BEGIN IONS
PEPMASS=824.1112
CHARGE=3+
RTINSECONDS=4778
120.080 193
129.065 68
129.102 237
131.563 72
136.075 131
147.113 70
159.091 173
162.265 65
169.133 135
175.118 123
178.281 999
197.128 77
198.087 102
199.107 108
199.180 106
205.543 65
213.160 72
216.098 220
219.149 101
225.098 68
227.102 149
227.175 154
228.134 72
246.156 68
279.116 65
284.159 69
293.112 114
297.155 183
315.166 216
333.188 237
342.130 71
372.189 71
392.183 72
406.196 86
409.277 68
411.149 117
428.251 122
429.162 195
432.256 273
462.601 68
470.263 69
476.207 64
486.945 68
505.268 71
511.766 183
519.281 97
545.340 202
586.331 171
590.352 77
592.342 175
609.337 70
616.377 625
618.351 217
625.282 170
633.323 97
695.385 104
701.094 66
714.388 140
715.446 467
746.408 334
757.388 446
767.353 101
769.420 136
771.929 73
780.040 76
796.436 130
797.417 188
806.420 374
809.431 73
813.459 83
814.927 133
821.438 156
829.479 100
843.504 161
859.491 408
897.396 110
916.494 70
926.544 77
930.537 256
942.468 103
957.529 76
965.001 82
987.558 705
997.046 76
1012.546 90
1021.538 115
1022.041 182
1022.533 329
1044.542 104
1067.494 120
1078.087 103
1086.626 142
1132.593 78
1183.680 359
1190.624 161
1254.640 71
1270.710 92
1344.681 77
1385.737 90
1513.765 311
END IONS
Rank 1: LLYEVQIPEDSPVGSQVAIVSAR
P(correct): 0.99
Modifications: none
Calculated monoisotopic mass: 2469.3115 Da
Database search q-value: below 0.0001
From protein: Protocadherin beta-2 (PCDHB2, Q9Y5E7)
Taxon: Homo sapiens
Precursor neutral mass: 2469.312 Da
Order not fixed by the main ion series: Y3-E4, P8-E9
Assignments: imm. Y 136.075, y1 175.118, a2 199.180, b2 227.175, y2 246.156, SPV internal 284.159, SQV-H2O internal 297.155, SQV internal 315.166, y3 333.188, PED internal 342.130, VGSQ internal 372.189, YEV internal 392.183, LYE internal 406.196, PEDS internal 429.162, y4 432.256, EVQI internal 470.263, LYEV internal 505.268, b4 519.281, y5 545.340, a5 590.352, y12^2+ 592.342, y6 616.377, b5 618.351, PEDSPV internal 625.282, y7 715.446, b6 746.408, y16-H2O^2+ 797.417, y16^2+ 806.420, y8 843.504, b7 859.491, y9 930.537, y10 987.558, y11 1086.626, y12 1183.680, y13 1270.710, y14 1385.737

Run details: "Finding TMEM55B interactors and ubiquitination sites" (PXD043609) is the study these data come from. Organism: Homo sapiens. Experimental condition: strain: U2OS; material: cells; genotype: overexpression of TMEM55B-GFP; extract: GFP immunoprecipitation, gel bands. Digest: trypsin. Spectra were acquired by HCD fragmentation; the instrument was Orbitrap Fusion Lumos.